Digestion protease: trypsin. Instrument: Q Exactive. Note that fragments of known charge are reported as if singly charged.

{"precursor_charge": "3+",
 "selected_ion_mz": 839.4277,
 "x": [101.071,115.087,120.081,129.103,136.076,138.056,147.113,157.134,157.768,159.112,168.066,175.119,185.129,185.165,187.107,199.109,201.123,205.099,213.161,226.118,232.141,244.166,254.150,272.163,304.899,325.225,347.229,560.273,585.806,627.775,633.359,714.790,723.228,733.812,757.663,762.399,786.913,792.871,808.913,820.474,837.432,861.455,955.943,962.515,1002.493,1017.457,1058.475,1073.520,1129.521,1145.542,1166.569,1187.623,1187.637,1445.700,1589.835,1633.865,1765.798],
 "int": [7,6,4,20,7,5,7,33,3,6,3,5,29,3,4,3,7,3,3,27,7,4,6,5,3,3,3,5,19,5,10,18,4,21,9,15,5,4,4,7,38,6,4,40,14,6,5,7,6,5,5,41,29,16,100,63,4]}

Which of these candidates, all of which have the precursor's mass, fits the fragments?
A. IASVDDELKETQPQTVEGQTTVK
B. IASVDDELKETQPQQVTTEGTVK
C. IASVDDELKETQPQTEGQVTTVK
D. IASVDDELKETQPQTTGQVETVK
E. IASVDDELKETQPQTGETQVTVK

IASVDDELKETQPQTVEGQTTVK, labeled A.

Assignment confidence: 0.99
Peaks accounted for: y11 1187.623, y9 962.515, y15 2+ 837.432, a2 157.134, b2 185.129, y1-H2O 129.103, y11-NH3 2+ 585.806, y7 762.399, y6 633.359, imm Q 101.071, y1 147.113, y19 2+ 1073.520, y8 861.455, b3-H2O 254.150, b3 272.163, y21 2+ 1166.569, a3 244.166, y3 347.229